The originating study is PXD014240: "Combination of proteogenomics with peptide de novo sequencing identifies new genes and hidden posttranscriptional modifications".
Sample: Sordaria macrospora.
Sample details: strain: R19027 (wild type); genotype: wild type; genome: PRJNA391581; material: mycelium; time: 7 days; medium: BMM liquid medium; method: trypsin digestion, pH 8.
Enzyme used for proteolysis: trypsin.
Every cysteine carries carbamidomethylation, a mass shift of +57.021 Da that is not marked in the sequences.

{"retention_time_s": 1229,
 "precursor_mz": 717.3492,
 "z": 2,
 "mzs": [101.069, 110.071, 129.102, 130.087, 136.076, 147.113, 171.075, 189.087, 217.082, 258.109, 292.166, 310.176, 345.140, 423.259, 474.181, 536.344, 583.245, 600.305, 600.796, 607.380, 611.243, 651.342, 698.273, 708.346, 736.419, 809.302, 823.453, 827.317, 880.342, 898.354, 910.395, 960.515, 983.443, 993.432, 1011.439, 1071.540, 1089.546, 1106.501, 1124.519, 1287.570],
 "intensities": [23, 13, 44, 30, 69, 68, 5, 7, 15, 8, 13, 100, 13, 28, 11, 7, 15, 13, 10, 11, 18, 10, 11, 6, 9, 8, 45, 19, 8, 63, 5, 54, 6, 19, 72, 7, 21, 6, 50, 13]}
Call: TDQEHSEALLYK - 99%
Molecular formula: C62H96N16O23; Matched intensity: 98%; Bonds covered: 10 of 11; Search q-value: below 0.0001; From protein: NMDA receptor-regulated protein 1 (SMACR_03026, A0A8S8ZTY5); Residues whose order the peaks leave open: T1-D2
Matched peaks: 101.069 [Imm-Q]; 110.071 [Imm-H]; 129.102 [y1-H2O]; 130.087 [y1-NH3]; 136.076 [Imm-Y]; 147.113 [y1]; 189.087 [a2]; 217.082 [b2]; 258.109 [QE internal]; 292.166 [y2-H2O]; 310.176 [y2]; 345.140 [b3]; 423.259 [y3]; 474.181 [b4]; 536.344 [y4]; 583.245 [a5]; 600.305 [y10-H2O²⁺]; 600.796 [y10-NH3²⁺]; 607.380 [y5]; 611.243 [b5]; 698.273 [b6]; 708.346 [parent-H2O²⁺]; 736.419 [y6]; 809.302 [b7-H2O]; 823.453 [y7]; 827.317 [b7]; 880.342 [b8-H2O]; 898.354 [b8]; 960.515 [y8]; 983.443 [a9]; 993.432 [b9-H2O]; 1011.439 [b9]; 1071.540 [y9-H2O]; 1089.546 [y9]; 1106.501 [b10-H2O]; 1124.519 [b10]; 1287.570 [b11]